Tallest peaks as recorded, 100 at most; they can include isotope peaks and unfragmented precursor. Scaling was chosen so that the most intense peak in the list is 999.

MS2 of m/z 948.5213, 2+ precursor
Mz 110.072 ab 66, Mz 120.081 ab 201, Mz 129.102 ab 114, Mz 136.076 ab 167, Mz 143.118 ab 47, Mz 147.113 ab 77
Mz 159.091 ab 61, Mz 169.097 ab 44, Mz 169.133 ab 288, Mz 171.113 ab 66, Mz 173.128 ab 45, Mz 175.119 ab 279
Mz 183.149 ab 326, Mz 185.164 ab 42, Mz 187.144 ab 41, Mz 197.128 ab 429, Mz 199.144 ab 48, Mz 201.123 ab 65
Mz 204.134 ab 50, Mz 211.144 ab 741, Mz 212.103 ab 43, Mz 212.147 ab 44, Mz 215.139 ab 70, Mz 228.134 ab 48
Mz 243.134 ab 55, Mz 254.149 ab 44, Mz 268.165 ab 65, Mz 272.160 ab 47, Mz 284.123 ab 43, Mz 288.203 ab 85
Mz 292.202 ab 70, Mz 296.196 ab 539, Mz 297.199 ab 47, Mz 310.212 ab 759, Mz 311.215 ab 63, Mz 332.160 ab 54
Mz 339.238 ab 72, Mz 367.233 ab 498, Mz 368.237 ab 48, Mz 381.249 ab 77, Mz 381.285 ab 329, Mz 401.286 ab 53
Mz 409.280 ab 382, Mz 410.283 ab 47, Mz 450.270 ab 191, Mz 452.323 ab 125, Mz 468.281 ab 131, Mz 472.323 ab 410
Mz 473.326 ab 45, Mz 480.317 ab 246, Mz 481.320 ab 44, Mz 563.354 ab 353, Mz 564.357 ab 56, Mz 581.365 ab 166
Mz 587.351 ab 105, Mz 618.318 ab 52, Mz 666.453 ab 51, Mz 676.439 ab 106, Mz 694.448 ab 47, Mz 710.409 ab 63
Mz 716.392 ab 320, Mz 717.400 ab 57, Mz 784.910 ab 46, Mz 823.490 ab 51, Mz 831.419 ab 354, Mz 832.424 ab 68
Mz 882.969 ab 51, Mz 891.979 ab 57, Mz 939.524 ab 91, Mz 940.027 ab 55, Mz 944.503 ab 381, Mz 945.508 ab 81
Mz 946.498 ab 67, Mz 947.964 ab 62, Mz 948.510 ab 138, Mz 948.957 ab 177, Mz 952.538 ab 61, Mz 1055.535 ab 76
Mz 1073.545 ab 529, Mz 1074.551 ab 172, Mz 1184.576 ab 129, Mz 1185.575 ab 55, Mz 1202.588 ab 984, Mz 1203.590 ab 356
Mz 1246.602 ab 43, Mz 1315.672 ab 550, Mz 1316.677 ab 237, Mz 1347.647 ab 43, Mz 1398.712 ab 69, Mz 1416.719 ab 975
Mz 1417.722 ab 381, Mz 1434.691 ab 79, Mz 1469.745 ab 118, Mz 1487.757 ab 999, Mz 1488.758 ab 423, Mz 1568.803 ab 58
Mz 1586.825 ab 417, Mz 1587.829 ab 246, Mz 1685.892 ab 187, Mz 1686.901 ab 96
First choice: LPVVATLEELDEDALVR(me) (long shot, 30%)
Observed mass: 1895.028 Da
Peak assignments: 143.118 [int VA-28], 169.133 [int PV-28], 171.113 [int VA], 183.149 [a2], 187.144 [int TL-28], 197.128 [int PV], 199.144 [int VV], 211.144 [b2], 212.147 [b2 M+1], 215.139 [int TL], 243.134 [int LE], 254.149 [int VAT-18], 272.160 [int VAT], 288.203 [y2], 292.202 [b3-18], 296.196 [int PVV], 297.199 [int PVV M+1], 310.212 [b3], 311.215 [b3 M+1], 367.233 [int PVVA], 368.237 [int PVVA M+1], 381.285 [a4], 401.286 [y3], 409.280 [b4], 410.283 [b4 M+1], 452.323 [a5], 468.281 [int PVVAT], 472.323 [y4], 473.326 [y4 M+1], 480.317 [b5], 481.320 [b5 M+1], 563.354 [b6-18], 564.357 [b6-18 M+1], 581.365 [b6], 587.351 [y5], 666.453 [a7], 676.439 [b7-18], 694.448 [b7], 716.392 [y6], 717.400 [y6 M+1], 784.910 [y14-18^2+], 823.490 [b8], 831.419 [y7], 832.424 [y7 M+1], 882.969 [y16-18^2+], 891.979 [y16^2+], 944.503 [y8], 945.508 [y8 M+1], 952.538 [b9], 1055.535 [y9-18], 1073.545 [y9], 1074.551 [y9 M+1], 1184.576 [y10-18], 1185.575 [y10-18 M+1], 1202.588 [y10], 1203.590 [y10 M+1], 1315.672 [y11], 1316.677 [y11 M+1], 1398.712 [y12-18], 1416.719 [y12], 1417.722 [y12 M+1], 1469.745 [y13-18], 1487.757 [y13], 1488.758 [y13 M+1], 1568.803 [y14-18], 1586.825 [y14], 1587.829 [y14 M+1], 1685.892 [y15], 1686.901 [y15 M+1]

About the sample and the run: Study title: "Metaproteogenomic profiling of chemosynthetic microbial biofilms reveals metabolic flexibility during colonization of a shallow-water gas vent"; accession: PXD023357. Experimental condition: organism: microbial mat metagenome (Epsilon- and Gammaproteobacteria); material: filamentous microbial biofilm; setting: shallow-water marine gas vent, about 3 m depth; extract: total protein, Laemmli buffer and urea, in-gel trypsin digest; method: label-free nanoLC-MS/MS, C18, Q Exactive HF, data-dependent acquisition. Proteins were cut into peptides with trypsin.